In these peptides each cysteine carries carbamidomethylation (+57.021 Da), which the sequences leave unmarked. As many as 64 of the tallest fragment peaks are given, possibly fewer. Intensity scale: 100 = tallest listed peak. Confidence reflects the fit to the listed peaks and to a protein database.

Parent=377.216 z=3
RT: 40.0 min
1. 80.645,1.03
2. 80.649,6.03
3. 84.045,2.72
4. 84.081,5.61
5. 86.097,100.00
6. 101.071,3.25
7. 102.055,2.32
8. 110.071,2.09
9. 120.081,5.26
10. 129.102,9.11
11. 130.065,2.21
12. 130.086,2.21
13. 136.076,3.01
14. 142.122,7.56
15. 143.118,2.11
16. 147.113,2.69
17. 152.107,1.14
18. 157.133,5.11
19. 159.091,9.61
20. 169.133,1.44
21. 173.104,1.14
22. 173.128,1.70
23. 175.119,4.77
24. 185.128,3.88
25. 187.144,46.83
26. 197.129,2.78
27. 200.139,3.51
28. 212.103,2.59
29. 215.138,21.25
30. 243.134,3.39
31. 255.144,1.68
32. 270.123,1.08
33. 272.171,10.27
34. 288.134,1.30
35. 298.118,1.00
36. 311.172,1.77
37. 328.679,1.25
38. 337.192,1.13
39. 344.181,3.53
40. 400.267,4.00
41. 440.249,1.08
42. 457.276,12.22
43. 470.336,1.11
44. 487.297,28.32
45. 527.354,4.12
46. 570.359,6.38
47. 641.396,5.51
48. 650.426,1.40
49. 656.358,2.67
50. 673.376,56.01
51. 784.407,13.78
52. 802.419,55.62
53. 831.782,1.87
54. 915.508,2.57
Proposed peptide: ITLEWSKPR
Assignment confidence: almost certain, 99%
Alternative assignments: nothing close
Modifications: none | Monoisotopic mass: 1128.6291 Da | Bond coverage: 7 of 8 | Neutral mass: 1128.626 Da
Peaks accounted for: y1 +R (175.119); y2 +P (272.171); y3 +K (400.267); y4 +S (487.297); y5 +W (673.376); y5++ (337.192); y6 +E (802.419); y7 +L (915.508); b2 +IT (215.138); y2-NH3 (255.144); y5-NH3++ (328.679); y6-H2O (784.407); b2-H2O (197.129); a2 (187.144); internal LE (243.134); internal TLE (344.181); imm. E-H2O (84.045); imm. K-NH3 (84.081); imm. L/I (86.097); imm. E (102.055); imm. W (159.091)

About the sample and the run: Organism: Schistosoma mansoni. Conditions of this sample: material: esophageal fragment of adult worm; time: adult, 45 days after mouse infection. The sample was digested using trypsin. The mass spectrometer was Q Exactive HF.